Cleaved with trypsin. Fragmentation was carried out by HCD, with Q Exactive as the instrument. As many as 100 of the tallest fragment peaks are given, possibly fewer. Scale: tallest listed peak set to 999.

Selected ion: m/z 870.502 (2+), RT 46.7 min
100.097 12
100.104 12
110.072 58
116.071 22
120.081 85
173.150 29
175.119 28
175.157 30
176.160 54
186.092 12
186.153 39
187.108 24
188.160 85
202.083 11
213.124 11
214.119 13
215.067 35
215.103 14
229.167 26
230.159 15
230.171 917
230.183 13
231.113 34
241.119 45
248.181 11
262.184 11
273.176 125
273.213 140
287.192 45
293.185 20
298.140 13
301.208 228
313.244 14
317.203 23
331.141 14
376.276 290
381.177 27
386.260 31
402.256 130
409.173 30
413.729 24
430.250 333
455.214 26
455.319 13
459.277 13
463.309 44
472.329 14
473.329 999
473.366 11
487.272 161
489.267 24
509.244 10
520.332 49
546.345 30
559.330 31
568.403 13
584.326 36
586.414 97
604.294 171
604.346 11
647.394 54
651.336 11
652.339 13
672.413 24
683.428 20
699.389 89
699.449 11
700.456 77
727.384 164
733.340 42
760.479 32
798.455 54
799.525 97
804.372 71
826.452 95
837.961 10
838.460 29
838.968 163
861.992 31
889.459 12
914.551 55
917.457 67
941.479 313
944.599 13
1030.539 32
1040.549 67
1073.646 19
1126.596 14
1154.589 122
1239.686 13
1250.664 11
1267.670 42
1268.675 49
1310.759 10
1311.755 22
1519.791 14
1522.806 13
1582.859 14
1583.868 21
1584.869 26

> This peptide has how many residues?
It has 12 residues.

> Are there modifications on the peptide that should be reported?
Yes. Modification entry: a TMT 6/10/11-plex tag on the N-terminus, methylation on E5 and a TMT 6/10/11-plex tag on K12.

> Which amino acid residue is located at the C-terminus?
That is lysine (K).

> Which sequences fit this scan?
(tmt)-AEGPE(me)VDVNLPK(tmt)
Probability: 0.90
Runners-up: none found

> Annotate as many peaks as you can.
int(VD-CO) 187.108, int(PE(me)-CO) 213.124, int(VN) 214.119, int(VD) 215.103, tag ion 230.171, int(PE(me)) 241.119, a1+ 273.213, int(GPE(me)) 298.140, b1+ 301.208, y1+ 376.276, a2+ 402.256, b2+ 430.250, int(PE(me)VD) 455.214, y2-H2O+ 455.319, a3+ 459.277, y2+ 473.329, b3+ 487.272, y3-H2O+ 568.403, b4+ 584.326, y3+ 586.414, y4-NH3+ 683.428, a5+ 699.389, y4+ 700.456, b5+ 727.384, a6+ 798.455, y5+ 799.525, b6+ 826.452, precursor-NH3++ 861.992, y6+ 914.551, b7+ 941.479, b8+ 1040.549, a9+ 1126.596, b9+ 1154.589, a10+ 1239.686, b10+ 1267.670, b10+ 13C 1268.675, y10+ 1310.759

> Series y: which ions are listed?
y1, y2, y3, y4, y5, y6 and y10.

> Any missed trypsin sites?
None present.

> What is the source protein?
AHNAK nucleoprotein (Ahnak, E9Q616), residues 763 to 774.

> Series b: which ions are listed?
b1, b2, b3, b4, b5, b6, b7, b8, b9 and b10.